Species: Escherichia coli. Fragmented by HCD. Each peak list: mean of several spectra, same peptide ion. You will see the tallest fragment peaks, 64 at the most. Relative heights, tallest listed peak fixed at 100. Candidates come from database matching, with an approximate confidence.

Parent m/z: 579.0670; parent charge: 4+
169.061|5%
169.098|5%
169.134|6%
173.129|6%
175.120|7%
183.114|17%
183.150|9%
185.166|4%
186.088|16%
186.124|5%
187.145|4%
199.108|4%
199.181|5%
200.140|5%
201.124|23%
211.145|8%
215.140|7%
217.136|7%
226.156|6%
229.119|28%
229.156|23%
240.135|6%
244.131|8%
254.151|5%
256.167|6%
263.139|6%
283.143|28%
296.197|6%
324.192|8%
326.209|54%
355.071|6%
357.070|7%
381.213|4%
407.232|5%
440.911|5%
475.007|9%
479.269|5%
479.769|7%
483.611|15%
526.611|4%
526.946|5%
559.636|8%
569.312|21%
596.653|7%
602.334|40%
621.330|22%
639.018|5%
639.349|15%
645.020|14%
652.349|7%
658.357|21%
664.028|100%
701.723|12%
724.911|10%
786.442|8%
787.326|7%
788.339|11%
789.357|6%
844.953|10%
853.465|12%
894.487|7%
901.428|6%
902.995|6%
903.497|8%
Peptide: Q[-17.0265]VIGQVAADLRAYRRPEPYK
ID confidence: 90%
Other possibilities: n/a
Mods: cyclisation to pyroglutamate on Q1; Elemental formula: C104H165N31O29; Theoretical neutral mass: 2312.2389 Da; Bond coverage: 7 of 19; Taxon: Escherichia coli
Assigned peaks: 183.11 (a(2)) | 296.20 (a(3)) | 324.19 (b(3)) | 381.21 (b(4)) | 407.23 (y(3)) | 483.61 (y(11)+++) | 569.31 (y(14)+++) | 602.33 (y(15)+++) | 645.02 (y(16)+++) | 664.03 (y(17)+++) | 701.72 (y(18)+++) | 724.91 (y(11)++) | 844.95 (y(14)-NH3++) | 853.47 (y(14)++) | 894.49 (y(15)-NH3++) | 903.00 (y(15)++) | 903.50 (y(15)++ 13C)